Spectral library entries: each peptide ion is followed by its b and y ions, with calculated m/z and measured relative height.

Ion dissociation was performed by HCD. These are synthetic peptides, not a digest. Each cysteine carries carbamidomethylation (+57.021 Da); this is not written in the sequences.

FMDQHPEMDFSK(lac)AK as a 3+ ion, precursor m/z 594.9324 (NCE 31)
147.11 (30.2) y1; 218.15 (18.3) y2; 253.15 (0.5) y4++; 279.12 (15.2) b2; 330.13 (4.8) b5++;
378.66 (0.6) b6++; 384.20 (0.8) y6++; 394.14 (5.2) b3; 418.27 (11.9) y3; 443.18 (1.4) b7++;
505.30 (18.9) y4; 522.20 (0.6) b4; 562.77 (19.0) y9++; 566.22 (0.3) b9++; 631.30 (36.2) y10++;
652.37 (24.0) y5; 659.26 (5.2) b5; 695.33 (3.4) y11++; 752.84 (45.0) y12++; 767.39 (19.3) y6;
818.36 (63.3) y13++; 885.36 (1.7) b7; 898.43 (18.5) y7; 1016.40 (0.7) b8; 1027.48 (8.7) y8;
1124.53 (100.0) y9; 1131.42 (4.5) b9; 1261.59 (2.2) y10; 1365.52 (0.3) b11

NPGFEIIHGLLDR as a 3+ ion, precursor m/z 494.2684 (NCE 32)
175.12 (20.1) y1; 212.10 (57.5) b2; 269.12 (14.5) b3; 355.70 (91.6) y6++; 403.23 (18.8) y3;
412.24 (10.6) y7++; 416.19 (19.5) b4; 468.78 (69.4) y8++; 533.31 (14.6) y9++; 573.34 (100.0) y5;
606.84 (16.4) y10++; 635.35 (48.7) y11++; 710.39 (76.1) y6; 823.48 (36.6) y7; 936.56 (8.8) y8

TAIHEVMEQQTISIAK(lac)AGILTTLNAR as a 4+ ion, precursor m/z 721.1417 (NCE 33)
173.09 (6.5) b2; 175.12 (24.1) y1; 246.16 (5.4) y2; 287.67 (2.2) y5++; 360.20 (14.4) y3;
423.24 (5.5) b4; 456.22 (6.0) b8++; 473.28 (27.4) y4; 520.25 (9.5) b9++; 552.28 (16.1) b5;
574.33 (43.7) y5; 584.28 (12.2) b10++; 634.80 (12.5) b11++; 651.35 (34.0) b6; 675.38 (100.0) y6;
691.34 (2.9) b12++; 782.39 (33.5) b7; 788.46 (92.5) y7; 826.92 (3.5) b15++; 901.55 (13.3) y8;
911.43 (32.6) b8; 958.57 (57.0) y9; 1029.61 (38.6) y10; 1039.49 (24.2) b9; 1167.55 (10.1) b10;
1229.72 (10.5) y11; 1268.59 (4.0) b11; 1300.76 (10.8) y12; 1381.68 (3.4) b12; 1468.71 (2.3) b13;
1652.83 (4.7) b15

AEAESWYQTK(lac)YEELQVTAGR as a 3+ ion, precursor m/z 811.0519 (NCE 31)
175.12 (58.0) y1; 201.09 (83.6) b2; 232.14 (27.4) y2; 272.12 (15.9) b3; 303.18 (22.8) y3;
401.17 (9.9) b4; 404.23 (50.2) y4; 437.24 (1.6) y8++; 488.20 (9.9) b5; 503.29 (100.0) y5;
583.30 (5.8) y10++; 631.35 (75.8) y6; 674.28 (7.4) b6; 744.44 (40.9) y7; 873.48 (62.0) y8;
879.44 (2.3) y14++; 1002.52 (38.0) y9; 1129.02 (6.9) b19++; 1165.58 (16.9) y10; 1365.70 (9.3) y11;
1466.75 (1.6) y12

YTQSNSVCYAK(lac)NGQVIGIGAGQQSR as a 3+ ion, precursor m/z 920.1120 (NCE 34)
175.12 (18.1) y1; 262.15 (6.8) y2; 390.21 (4.5) y3; 393.18 (3.8) b3; 480.21 (3.3) b4;
518.27 (3.3) y4; 575.29 (24.5) y5; 646.33 (14.2) y6; 681.28 (6.7) b6; 703.35 (77.1) y7;
780.35 (4.1) b7; 816.43 (16.1) y8; 873.45 (100.0) y9; 986.54 (74.8) y10; 1085.61 (27.0) y11;
1270.69 (10.0) y13; 1384.73 (6.6) y14

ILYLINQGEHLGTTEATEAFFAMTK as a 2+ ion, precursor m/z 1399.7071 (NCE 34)
147.11 (33.2) y1; 227.18 (63.8) b2; 248.16 (44.6) y2; 379.20 (44.0) y3; 390.24 (100.0) b3;
450.24 (31.5) y4; 503.32 (46.3) b4; 597.31 (34.4) y5; 744.37 (21.7) y6; 1181.63 (20.2) b10

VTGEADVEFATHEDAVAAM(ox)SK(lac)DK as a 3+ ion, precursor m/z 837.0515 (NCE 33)
147.11 (21.6) y1; 201.12 (100.0) b2; 258.14 (16.5) b3; 262.14 (28.8) y2; 387.19 (18.4) b4;
458.22 (5.6) b5; 462.26 (23.1) y3; 549.29 (47.2) y4; 573.25 (11.2) b6; 695.32 (23.4) y12++;
696.32 (30.0) y5; 745.84 (17.6) y13++; 767.36 (37.9) y6; 781.36 (14.1) y14++; 838.40 (67.0) y7;
854.90 (28.4) y15++; 919.42 (39.6) y16++; 937.47 (44.2) y8; 968.95 (30.5) y17++; 1008.50 (21.7) y9;
1026.46 (33.9) y18++; 1061.98 (34.3) y19++; 1123.53 (74.1) y10; 1124.51 (15.4) b21++; 1126.50 (10.5) y20++;
1155.02 (57.1) y21++; 1205.54 (14.9) y22++; 1252.57 (39.9) y11; 1257.57 (13.4) b12; 1389.63 (27.5) y12;
1490.68 (19.7) y13; 1561.72 (14.5) y14; 1572.68 (6.2) b15; 1708.78 (7.5) y15

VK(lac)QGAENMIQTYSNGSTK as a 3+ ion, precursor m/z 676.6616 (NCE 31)
147.11 (99.2) y1; 248.16 (19.4) y2; 278.66 (2.3) b5++; 300.19 (30.0) b2; 335.19 (5.0) y3;
343.18 (2.9) b6++; 392.21 (3.4) y4; 428.25 (32.1) b3; 429.20 (21.4) y8++; 465.72 (42.1) b8++;
485.27 (12.0) b4; 506.26 (43.7) y5; 522.26 (3.8) b9++; 549.77 (12.5) y10++; 556.31 (29.4) b5;
586.29 (10.1) b10++; 593.29 (83.4) y6; 615.30 (4.1) y11++; 685.35 (18.7) b6; 736.84 (3.0) y13++;
756.35 (68.1) y7; 799.39 (100.0) b7; 857.40 (89.9) y8; 930.43 (31.3) b8; 985.46 (70.8) y9;
1098.54 (18.8) y10

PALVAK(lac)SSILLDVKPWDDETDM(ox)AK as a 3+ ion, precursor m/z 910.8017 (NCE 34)
147.11 (12.3) y1; 169.10 (100.0) b2; 218.15 (9.1) y2; 282.18 (80.8) b3; 365.19 (10.4) y3;
370.22 (1.9) b7++; 381.25 (18.8) b4; 452.29 (13.4) b5; 480.21 (5.5) y4; 581.26 (7.4) y5;
612.25 (7.2) y10++; 652.40 (11.3) b6; 710.30 (5.0) y6; 739.43 (3.3) b7; 783.34 (2.5) y13++;
825.33 (9.0) y7; 826.47 (4.4) b8; 939.55 (4.6) b9; 940.36 (7.0) y8; 996.49 (2.2) y17++;
1040.00 (5.4) y18++; 1052.64 (3.9) b10; 1126.44 (5.8) y9; 1175.58 (2.3) y20++; 1223.49 (51.7) y10;
1351.58 (11.1) y11; 1450.65 (5.0) y12; 1565.68 (5.3) y13; 1678.76 (4.2) y14

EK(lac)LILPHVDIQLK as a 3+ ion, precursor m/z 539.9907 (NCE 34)
147.11 (16.2) y1; 260.20 (9.4) y2; 330.17 (12.8) b2; 388.26 (4.3) y3; 426.75 (69.1) y7++;
443.25 (7.1) b3; 475.28 (100.0) y8++; 501.34 (13.0) y4; 531.82 (19.0) y9++; 556.33 (1.2) b4;
588.36 (3.8) y10++; 616.37 (18.7) y5; 644.90 (7.1) y11++; 669.42 (1.5) b5; 715.43 (33.1) y6;
852.49 (20.9) y7; 949.55 (50.6) y8; 1002.60 (1.1) b8; 1062.63 (7.5) y9